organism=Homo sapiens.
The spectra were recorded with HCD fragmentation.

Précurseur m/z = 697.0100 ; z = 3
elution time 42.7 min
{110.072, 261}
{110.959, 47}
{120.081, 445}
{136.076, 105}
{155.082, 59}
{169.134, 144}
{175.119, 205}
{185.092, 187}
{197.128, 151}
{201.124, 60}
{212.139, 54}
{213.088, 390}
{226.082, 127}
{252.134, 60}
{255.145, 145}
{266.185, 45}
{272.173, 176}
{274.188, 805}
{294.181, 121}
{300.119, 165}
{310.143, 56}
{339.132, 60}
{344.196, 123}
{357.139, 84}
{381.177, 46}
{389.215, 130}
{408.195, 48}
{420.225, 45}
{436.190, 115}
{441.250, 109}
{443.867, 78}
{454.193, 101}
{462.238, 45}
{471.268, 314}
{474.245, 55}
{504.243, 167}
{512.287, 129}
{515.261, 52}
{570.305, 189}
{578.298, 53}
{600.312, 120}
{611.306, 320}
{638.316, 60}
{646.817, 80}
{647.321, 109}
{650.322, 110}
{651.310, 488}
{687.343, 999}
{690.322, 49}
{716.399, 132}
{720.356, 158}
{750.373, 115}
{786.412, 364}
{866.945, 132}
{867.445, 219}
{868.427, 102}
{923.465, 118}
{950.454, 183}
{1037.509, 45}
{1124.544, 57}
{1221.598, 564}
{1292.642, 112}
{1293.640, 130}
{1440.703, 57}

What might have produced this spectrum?
PDSGPPVFAPSNHVSEAQPR
Conf.: 99%

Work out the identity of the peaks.
175.12 y1
272.17 y2
471.27 y4
600.31 y5
687.34 y6
786.41 y7
923.47 y8
462.24 y8++
1037.51 y9
1124.54 y10
1221.60 y11
611.31 y11++
1292.64 y12
646.82 y12++
720.36 y13++
866.95 y16++
213.09 b2
300.12 b3
357.14 b4
454.19 b5
650.32 b7
868.43 b9
255.15 y2-NH3
638.32 y12-NH3++
339.13 b4-H2O
185.09 a2
155.08 int. GP
169.13 int. PV-CO
197.13 int. PV
252.13 int. GPP
294.18 int. PPV
344.20 int. PVF
441.25 int. PPVF
512.29 int. PPVFA
110.07 H immonium
120.08 F immonium
647.32 y12++ 13C
867.45 y16++ 13C
1293.64 y12 13C

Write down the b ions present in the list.
b2, b3, b4, b5, b7 and b9.

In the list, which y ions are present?
y1, y2, y4, y5, y6, y7, y8, y9, y10, y11, y12, y13 and y16.

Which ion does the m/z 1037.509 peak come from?
The annotation at m/z 1037.509 is y9, which stands for the last 9 residues (NHVSEAQPR), charge 1+.

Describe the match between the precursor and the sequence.
Since the calculated m/z is 697.0081, the error works out to +2.7 ppm.